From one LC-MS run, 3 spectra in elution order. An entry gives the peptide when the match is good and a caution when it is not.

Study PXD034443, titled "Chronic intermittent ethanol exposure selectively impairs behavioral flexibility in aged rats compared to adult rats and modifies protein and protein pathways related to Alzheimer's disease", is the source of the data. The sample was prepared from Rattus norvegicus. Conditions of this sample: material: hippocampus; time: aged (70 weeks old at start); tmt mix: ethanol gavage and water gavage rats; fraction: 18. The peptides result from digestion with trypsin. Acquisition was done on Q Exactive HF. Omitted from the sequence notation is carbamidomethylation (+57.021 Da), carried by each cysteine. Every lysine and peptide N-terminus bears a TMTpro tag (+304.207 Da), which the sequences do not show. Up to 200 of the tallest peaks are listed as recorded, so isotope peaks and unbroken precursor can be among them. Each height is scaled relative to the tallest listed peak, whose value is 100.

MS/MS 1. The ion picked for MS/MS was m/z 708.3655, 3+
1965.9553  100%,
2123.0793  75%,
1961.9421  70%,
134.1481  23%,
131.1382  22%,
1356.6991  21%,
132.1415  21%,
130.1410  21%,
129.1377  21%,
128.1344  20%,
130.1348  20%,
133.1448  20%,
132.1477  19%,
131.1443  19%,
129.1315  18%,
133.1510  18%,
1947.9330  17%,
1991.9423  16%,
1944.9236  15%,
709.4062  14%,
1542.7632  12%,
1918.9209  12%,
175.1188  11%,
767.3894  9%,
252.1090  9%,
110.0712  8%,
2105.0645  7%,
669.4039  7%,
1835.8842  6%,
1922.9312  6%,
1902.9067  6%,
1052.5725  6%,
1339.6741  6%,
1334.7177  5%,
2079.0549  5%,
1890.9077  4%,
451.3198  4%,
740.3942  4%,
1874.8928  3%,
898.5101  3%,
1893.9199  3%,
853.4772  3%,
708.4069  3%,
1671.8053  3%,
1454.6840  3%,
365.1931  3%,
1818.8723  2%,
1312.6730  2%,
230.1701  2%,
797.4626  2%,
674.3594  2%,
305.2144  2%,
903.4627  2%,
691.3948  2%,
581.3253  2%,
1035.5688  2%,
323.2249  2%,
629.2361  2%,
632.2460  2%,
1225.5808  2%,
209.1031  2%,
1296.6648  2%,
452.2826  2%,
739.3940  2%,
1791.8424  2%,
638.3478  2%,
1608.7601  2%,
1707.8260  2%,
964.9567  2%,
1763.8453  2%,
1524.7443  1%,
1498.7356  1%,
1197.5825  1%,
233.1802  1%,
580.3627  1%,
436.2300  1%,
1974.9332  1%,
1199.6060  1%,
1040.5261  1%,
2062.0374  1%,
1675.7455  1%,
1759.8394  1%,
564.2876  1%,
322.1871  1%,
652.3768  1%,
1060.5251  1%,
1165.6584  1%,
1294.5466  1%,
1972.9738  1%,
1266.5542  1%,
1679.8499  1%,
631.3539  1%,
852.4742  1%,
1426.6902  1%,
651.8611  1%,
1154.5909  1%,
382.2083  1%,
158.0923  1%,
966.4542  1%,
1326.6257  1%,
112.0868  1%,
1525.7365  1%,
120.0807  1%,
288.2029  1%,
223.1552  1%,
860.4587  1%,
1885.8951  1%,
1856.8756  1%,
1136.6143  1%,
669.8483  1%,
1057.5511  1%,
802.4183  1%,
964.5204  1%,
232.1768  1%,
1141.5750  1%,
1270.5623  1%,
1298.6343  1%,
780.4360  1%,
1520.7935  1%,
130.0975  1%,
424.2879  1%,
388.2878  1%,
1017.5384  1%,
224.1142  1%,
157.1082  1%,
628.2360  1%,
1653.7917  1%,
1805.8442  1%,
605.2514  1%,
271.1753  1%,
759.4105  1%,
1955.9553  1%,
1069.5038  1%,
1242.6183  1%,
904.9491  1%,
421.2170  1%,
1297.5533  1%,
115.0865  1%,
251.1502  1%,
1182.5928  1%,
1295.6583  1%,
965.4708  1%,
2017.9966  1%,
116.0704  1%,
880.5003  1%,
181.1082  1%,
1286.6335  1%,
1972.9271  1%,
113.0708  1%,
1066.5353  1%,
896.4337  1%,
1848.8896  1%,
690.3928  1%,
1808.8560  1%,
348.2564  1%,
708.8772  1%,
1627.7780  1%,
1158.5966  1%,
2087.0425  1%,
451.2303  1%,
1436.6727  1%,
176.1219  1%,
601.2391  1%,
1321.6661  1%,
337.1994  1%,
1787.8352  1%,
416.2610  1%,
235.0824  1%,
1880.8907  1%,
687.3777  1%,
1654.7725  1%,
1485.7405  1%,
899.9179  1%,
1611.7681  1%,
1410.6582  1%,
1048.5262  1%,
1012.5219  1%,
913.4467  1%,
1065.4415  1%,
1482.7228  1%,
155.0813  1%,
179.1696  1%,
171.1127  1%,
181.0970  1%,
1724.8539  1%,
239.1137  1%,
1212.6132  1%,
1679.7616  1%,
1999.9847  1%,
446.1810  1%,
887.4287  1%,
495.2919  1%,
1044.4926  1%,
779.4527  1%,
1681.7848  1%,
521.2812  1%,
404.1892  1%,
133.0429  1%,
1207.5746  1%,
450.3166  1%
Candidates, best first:
- FEGEPTTHTQPGVQLR with a sodium ion in place of a proton (+21.982 Da); the site is not settled (40%)
- another sequence or form (60%)
Ions assigned: H immonium 110.07, R-NH3 immonium 112.09, F immonium 120.08, reporter ion 128.13, reporter ion 129.13, reporter ion 129.14, reporter ion 130.13, reporter ion 130.14, reporter ion 131.14, reporter ion 131.14, reporter ion 132.14, reporter ion 132.15, reporter ion 133.14, reporter ion 133.15, reporter ion 134.15, y1-H2O 157.11, y1-NH3 158.09, y1 175.12, y1 isotope 176.12, y2-NH3 271.18, y2 288.20, whole tag 305.21, y3 416.26, a1 424.29, b1 452.28, b2 581.33, b3 638.35, y6-NH3 652.38, y6 669.40, y7-NH3 780.44, y7 797.46, y8-H2O 880.50, y8 898.51, y9 1035.57, y10 1136.61, a8 1197.58, b8-H2O 1207.57, b8 1225.58, a9 1298.63, b9 1326.63, y12 1334.72, a10 1426.69, b10-H2O 1436.67, b10 1454.68, y13 1485.74, y14-H2O 1524.74, y14-H2O isotope 1525.74, y14 1542.76, b12 1608.76, y15-H2O 1653.79, y15-NH3 1654.77, y15 1671.81, b13 1707.83, b14-NH3 1818.87, b14 1835.88, precursor 2123.08

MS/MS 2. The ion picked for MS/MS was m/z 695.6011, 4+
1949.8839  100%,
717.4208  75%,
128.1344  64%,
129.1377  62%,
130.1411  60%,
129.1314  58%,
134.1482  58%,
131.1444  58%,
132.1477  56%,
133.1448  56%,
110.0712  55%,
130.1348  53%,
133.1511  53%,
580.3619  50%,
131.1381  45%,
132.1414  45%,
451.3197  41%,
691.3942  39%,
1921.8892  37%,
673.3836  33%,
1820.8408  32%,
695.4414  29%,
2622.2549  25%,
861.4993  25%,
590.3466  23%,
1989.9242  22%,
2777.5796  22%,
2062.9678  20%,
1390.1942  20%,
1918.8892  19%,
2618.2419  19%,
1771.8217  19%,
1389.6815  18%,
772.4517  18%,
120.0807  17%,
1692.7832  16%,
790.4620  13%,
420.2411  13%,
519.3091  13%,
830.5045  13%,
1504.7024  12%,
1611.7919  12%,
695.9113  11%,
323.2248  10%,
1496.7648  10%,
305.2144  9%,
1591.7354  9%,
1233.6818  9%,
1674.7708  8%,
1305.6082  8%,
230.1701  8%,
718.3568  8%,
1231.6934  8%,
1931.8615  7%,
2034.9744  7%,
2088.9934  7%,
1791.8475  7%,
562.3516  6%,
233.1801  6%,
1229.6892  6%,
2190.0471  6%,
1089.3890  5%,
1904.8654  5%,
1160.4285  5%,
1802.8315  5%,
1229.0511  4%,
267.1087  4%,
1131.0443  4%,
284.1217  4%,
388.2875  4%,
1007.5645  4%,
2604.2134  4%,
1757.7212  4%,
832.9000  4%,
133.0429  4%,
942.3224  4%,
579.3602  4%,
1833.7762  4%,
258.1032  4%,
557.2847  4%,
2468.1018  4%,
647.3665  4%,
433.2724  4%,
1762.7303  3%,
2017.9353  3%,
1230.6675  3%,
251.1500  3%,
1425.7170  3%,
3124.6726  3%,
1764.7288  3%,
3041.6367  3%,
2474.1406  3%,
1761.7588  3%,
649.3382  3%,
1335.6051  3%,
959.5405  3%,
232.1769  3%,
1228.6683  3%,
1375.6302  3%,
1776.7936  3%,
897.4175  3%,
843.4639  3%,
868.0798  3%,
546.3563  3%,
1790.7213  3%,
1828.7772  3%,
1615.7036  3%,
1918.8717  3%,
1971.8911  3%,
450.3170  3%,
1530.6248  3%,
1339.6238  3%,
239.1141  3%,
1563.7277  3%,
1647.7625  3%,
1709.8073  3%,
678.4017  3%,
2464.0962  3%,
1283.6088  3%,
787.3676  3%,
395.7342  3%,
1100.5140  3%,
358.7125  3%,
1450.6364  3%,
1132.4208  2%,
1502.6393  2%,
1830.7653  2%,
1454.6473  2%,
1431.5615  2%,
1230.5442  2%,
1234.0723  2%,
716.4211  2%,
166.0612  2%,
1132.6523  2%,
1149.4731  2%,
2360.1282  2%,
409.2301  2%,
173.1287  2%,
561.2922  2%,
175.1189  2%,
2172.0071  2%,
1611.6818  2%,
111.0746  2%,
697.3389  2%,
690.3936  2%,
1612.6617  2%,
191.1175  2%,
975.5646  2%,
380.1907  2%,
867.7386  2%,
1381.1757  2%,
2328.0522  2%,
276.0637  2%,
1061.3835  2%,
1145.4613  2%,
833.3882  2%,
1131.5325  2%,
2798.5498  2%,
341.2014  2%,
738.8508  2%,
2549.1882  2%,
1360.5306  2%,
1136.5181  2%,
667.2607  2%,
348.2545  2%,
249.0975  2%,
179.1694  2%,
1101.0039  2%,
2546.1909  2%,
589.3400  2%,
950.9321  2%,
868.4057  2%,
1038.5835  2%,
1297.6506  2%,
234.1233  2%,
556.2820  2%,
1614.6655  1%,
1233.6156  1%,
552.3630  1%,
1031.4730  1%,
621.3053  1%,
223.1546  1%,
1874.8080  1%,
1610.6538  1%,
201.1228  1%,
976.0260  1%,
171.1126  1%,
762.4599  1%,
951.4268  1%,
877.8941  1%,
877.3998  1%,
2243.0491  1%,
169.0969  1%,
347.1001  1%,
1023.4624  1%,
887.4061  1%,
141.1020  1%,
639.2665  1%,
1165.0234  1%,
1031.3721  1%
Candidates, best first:
- DVATVAFCDAQSTQEIHEK with a sodium ion in place of a proton (+21.982 Da) (unlocalised) (90%)
Ions assigned: H immonium 110.07, H immonium isotope 111.07, F immonium 120.08, reporter ion 128.13, reporter ion 129.13, reporter ion 129.14, reporter ion 130.13, reporter ion 130.14, reporter ion 131.14, reporter ion 131.14, reporter ion 132.14, reporter ion 132.15, C(cam) immonium 133.04, reporter ion 133.14, reporter ion 133.15, reporter ion 134.15, int. VA 171.11, int. TV-CO 173.13, int. TV 201.12, int. IH-CO 223.15, int. HE-CO 239.11, int. HE-H2O 249.10, int. IH 251.15, int. HE 267.11, whole tag 305.21, int. EIH 380.19, b1 420.24, y1 451.32, b2 519.31, a3 562.35, y2 580.36, b3 590.35, b4-H2O 673.38, b4 691.39, y3 717.42, b5-H2O 772.45, b5 790.46, y4 830.50, b6 861.50, y5 959.54, b17++ 1100.51, y17++ 1131.04, b9 1305.61, precursor++ 1390.19, b11 1504.70, b12 1591.74, y11 1611.79, b13-H2O 1674.77, b13 1692.78, y12 1771.82, b14-H2O 1802.83, b14 1820.84, y13 1918.89, a15 1921.89, b15-H2O 1931.86, b15 1949.88, y14 1989.92, a16 2034.97, b16 2062.97, y15 2088.99, y16 2190.05, y17-H2O 2243.05, y18 2360.13

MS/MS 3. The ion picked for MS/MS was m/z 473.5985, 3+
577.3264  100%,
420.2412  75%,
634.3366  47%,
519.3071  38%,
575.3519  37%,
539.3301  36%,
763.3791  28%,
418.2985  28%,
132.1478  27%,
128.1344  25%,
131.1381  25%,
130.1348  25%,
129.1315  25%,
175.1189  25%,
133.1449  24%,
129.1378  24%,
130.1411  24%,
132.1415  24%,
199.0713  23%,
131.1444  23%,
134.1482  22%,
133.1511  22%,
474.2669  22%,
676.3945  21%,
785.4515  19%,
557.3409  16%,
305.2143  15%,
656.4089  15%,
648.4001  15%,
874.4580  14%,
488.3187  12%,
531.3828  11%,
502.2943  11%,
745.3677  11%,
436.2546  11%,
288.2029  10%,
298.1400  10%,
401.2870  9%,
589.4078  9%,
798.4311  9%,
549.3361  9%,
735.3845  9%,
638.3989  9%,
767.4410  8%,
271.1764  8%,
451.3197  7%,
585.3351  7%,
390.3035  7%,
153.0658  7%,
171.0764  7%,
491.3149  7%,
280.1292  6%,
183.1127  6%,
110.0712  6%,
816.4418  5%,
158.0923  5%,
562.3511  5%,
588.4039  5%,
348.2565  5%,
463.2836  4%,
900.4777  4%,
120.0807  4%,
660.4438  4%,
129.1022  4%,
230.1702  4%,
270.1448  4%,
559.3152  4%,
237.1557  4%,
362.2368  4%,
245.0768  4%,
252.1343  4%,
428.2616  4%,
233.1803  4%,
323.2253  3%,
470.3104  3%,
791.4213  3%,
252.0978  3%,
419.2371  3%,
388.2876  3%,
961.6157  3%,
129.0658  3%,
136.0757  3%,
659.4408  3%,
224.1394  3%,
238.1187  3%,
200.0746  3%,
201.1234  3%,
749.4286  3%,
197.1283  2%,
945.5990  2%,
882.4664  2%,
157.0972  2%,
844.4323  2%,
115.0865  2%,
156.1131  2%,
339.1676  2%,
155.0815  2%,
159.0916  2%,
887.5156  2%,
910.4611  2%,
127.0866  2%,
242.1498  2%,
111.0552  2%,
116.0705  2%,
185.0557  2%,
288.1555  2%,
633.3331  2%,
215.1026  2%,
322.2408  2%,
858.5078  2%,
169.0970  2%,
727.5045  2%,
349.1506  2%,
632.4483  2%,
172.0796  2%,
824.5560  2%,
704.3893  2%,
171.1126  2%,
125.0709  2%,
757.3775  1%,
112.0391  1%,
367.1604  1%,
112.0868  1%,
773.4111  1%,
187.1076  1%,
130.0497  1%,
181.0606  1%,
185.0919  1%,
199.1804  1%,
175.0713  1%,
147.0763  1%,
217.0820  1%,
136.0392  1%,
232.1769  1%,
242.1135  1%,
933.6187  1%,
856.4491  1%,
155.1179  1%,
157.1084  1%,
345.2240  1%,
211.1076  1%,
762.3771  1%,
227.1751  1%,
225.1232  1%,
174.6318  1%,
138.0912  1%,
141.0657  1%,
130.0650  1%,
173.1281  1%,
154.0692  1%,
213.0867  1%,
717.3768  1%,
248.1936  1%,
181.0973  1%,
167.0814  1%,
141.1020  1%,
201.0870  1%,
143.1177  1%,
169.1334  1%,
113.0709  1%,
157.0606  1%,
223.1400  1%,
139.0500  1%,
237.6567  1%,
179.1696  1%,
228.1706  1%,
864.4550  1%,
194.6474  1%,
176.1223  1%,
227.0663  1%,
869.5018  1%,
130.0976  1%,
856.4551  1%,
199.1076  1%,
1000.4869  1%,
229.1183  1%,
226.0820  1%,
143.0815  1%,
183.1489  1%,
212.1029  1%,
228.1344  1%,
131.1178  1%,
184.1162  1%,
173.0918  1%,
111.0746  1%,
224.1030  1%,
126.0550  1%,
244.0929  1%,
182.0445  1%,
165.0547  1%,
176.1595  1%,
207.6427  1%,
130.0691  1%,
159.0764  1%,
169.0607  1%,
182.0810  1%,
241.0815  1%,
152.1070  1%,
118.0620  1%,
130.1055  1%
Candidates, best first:
- DVDEVS[-18.0106]SLLR (45%)
- another sequence or form (55%)
Ions assigned: R-NH3 immonium 112.09, reporter ion 128.13, int. S[-18.0106]S-CO 129.07, reporter ion 129.13, reporter ion 129.14, reporter ion 130.13, reporter ion 130.14, reporter ion 131.14, reporter ion 131.14, reporter ion 132.14, reporter ion 132.15, reporter ion 133.14, reporter ion 133.15, reporter ion 134.15, int. S[-18.0106]S-H2O 139.05, int. VS[-18.0106]-CO 141.10, int. S[-18.0106]S 157.06, y1-H2O 157.11, y1-NH3 158.09, int. VS[-18.0106] 169.10, int. SL-CO 173.13, y1 175.12, y1 isotope 176.12, int. SL-H2O 183.11, int. SL-H2O isotope 184.12, int. VD-CO 187.11, int. LL-CO 199.18, int. SL 201.12, int. EV-H2O 211.11, int. VD 215.10, int. DE-CO 217.08, int. DE-H2O 227.07, int. LL 227.18, int. EV 229.12, int. DE 245.08, int. S[-18.0106]SL-H2O 252.13, int. S[-18.0106]SL 270.14, y2-NH3 271.18, int. EVS[-18.0106]-H2O 280.13, y2 288.20, int. EVS[-18.0106] 298.14, whole tag 305.21, y3 401.29, b1 420.24, y4-H2O 470.31, y4 488.32, a2 491.31, b2 519.31, y5-H2O 539.33, y5 557.34, b3 634.34, y6-H2O 638.40, y6 656.41, a4 735.38, b4-H2O 745.37, b4 763.38, y7-H2O 767.44, y7 785.45, b5-H2O 844.43, y8-H2O 882.47, y8 900.48, b7-H2O 1000.49